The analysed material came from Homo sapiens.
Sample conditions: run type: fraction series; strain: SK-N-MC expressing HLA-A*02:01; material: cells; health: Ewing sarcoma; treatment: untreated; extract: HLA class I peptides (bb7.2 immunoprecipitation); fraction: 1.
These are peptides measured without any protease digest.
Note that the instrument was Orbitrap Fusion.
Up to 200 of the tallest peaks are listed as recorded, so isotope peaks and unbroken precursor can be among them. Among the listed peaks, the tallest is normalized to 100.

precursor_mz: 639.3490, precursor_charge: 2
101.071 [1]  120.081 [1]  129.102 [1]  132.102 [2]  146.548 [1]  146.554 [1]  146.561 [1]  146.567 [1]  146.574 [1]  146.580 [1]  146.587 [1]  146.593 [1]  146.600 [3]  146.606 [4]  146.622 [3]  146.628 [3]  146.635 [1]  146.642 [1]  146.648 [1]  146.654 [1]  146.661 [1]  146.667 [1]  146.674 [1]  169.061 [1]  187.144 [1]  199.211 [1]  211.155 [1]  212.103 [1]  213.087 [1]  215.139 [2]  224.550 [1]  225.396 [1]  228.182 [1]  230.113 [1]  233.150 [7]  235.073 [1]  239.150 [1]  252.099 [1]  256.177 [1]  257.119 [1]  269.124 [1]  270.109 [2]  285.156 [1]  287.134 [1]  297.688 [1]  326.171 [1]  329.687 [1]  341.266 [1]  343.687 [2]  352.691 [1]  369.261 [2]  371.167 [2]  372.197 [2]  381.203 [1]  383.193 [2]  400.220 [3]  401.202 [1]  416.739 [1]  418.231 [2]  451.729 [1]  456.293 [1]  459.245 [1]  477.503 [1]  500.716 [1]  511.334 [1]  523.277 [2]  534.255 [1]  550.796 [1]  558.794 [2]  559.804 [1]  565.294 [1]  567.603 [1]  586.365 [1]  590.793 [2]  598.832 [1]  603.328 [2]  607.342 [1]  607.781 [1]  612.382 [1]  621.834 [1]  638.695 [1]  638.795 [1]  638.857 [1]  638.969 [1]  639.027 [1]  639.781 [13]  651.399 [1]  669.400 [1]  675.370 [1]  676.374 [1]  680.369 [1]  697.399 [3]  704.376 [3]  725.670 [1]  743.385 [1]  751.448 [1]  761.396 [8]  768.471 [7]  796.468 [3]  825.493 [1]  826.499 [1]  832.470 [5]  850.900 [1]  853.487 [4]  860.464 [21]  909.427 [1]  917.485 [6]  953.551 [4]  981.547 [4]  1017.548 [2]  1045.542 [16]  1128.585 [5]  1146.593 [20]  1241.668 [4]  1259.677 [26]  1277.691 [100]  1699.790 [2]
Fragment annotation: 132.102 (y1), 233.150 (y2), 418.231 (y4), 675.370 (y7), 909.427 (y9), 256.177 (b2), 369.261 (b3), 456.293 (b4), 603.328 (b5), 704.376 (b6), 352.691 (b6²⁺), 761.396 (b7), 381.203 (b7²⁺), 860.464 (b8), 917.485 (b9), 459.245 (b9²⁺), 1045.542 (b10), 523.277 (b10²⁺), 1146.593 (b11), 215.139 (y2-H2O), 400.220 (y4-H2O), 401.202 (y4-NH3), 239.150 (b2-NH3), 343.687 (b6-H2O²⁺), 697.399 (b7-CH4SO), 743.385 (b7-H2O), 372.197 (b7-H2O²⁺), 796.468 (b8-CH4SO), 853.487 (b9-CH4SO), 981.547 (b10-CH4SO), 1128.585 (b11-H2O), 228.182 (a2), 341.266 (a3), 832.470 (a8), 1017.548 (a10), 1277.691 (precursor), 269.124 (internal GQT-H2O), 285.156 (internal VGQ), 287.134 (internal GQT), 101.071 (imm(Q)), 676.374 (y7 13C)
Candidate sequences:
#1 RVLSM(ox)TGVGQTL (prob. 0.99)
Modified residues: oxidation on M5
Mass error: +2.0 ppm
Explained intensity: 67%
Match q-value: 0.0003
Protein match: GTP cyclohydrolase 1 feedback regulatory protein (GCHFR, P30047)
Protein positions: 66-77
Species: Homo sapiens